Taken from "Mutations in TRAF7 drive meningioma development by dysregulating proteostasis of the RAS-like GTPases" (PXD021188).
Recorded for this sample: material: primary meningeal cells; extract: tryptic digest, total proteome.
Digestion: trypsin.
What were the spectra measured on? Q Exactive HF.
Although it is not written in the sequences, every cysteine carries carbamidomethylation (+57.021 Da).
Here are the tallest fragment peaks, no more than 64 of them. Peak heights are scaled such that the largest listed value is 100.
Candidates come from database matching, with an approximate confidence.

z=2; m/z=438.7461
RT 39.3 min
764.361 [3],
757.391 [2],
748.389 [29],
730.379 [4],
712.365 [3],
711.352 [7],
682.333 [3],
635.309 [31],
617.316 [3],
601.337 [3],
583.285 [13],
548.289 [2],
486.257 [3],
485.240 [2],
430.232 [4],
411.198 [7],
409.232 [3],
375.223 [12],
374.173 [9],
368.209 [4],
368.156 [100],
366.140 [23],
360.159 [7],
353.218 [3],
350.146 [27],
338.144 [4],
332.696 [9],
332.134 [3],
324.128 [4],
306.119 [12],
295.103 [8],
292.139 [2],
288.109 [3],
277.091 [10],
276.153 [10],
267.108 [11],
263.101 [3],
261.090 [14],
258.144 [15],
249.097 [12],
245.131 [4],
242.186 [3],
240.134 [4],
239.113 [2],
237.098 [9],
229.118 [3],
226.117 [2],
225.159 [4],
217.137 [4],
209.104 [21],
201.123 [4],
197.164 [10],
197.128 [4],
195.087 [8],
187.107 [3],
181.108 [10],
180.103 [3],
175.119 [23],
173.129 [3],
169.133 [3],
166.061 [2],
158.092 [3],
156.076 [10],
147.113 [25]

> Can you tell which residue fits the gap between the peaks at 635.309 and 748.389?
Peak-to-peak difference 113.080; matches leucine or isoleucine (L/I), residue mass 113.084.

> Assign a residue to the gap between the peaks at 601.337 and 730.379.
The gap comes to 129.042. The residue that fits is glutamate (E), residue mass 129.043.

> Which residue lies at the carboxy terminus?
Lysine, symbol K.

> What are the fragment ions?
y1 = 147.113 | y2 = 276.153 | y3 = 375.223 | y5 = 635.309 | y6 = 748.389 | b2 = 242.186 | b5 = 601.337 | b6 = 730.379 | y2-18 = 258.144 | y4-18 = 486.257 | b2-17 = 225.159 | b4-17 = 485.240 | b6-18 = 712.365 | precursor-17^2+ = 430.232 | MEV internal = 360.159 | LME internal = 374.173

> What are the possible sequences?
KLMEVEK
Certainty: 0.98
Could also be: none close

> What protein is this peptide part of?
Nucleoprotein TPR (TPR, P12270), residues 1007 to 1013.